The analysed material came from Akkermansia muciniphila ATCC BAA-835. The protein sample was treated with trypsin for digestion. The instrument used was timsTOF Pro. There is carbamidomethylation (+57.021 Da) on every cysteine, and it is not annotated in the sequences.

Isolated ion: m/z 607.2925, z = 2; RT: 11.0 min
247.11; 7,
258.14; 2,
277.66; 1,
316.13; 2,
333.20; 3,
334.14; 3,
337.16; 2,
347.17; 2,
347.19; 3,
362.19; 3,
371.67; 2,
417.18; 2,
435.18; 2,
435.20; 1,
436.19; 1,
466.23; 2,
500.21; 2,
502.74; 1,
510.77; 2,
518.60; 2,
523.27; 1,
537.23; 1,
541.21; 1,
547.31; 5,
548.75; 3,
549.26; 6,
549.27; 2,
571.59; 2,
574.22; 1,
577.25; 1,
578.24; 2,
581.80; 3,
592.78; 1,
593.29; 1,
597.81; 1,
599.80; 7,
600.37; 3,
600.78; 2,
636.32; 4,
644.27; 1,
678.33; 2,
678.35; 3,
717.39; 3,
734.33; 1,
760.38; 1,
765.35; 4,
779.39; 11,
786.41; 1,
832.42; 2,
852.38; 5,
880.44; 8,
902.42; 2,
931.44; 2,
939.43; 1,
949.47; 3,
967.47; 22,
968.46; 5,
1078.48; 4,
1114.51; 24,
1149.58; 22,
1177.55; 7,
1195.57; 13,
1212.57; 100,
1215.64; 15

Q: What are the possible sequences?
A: VM(ox)STTMSIAEK
Probability correct: 99%

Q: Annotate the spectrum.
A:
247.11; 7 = b2,
258.14; 2 = y2-H2O,
277.66; 1 = none,
316.13; 2 = b3-H2O,
333.20; 3 = none,
334.14; 3 = b3,
337.16; 2 = none,
347.17; 2 = none,
347.19; 3 = y3,
362.19; 3 = none,
371.67; 2 = none,
417.18; 2 = b4-H2O,
435.18; 2 = none,
435.20; 1 = none,
436.19; 1 = none,
466.23; 2 = none,
500.21; 2 = none,
502.74; 1 = none,
510.77; 2 = none,
518.60; 2 = none,
523.27; 1 = none,
537.23; 1 = none,
541.21; 1 = none,
547.31; 5 = y5,
548.75; 3 = y10-H2O^2,
549.26; 6 = none,
549.27; 2 = none,
571.59; 2 = none,
574.22; 1 = none,
577.25; 1 = none,
578.24; 2 = none,
581.80; 3 = none,
592.78; 1 = none,
593.29; 1 = none,
597.81; 1 = none,
599.80; 7 = none,
600.37; 3 = none,
600.78; 2 = none,
636.32; 4 = none,
644.27; 1 = none,
678.33; 2 = none,
678.35; 3 = y6,
717.39; 3 = none,
734.33; 1 = none,
760.38; 1 = none,
765.35; 4 = none,
779.39; 11 = y7,
786.41; 1 = none,
832.42; 2 = none,
852.38; 5 = none,
880.44; 8 = y8,
902.42; 2 = none,
931.44; 2 = none,
939.43; 1 = none,
949.47; 3 = y9-H2O,
967.47; 22 = y9,
968.46; 5 = none,
1078.48; 4 = none,
1114.51; 24 = y10,
1149.58; 22 = none,
1177.55; 7 = none,
1195.57; 13 = none,
1212.57; 100 = none,
1215.64; 15 = none

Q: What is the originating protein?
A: Type II secretion system protein E (Amuc_1586, B2ULL9), residues 218 to 228.

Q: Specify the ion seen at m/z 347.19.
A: At m/z 347.19: y3, corresponding to the last 3 residues (AEK), charge 1+.

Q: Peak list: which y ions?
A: y3, y5, y6, y7, y8, y9 and y10.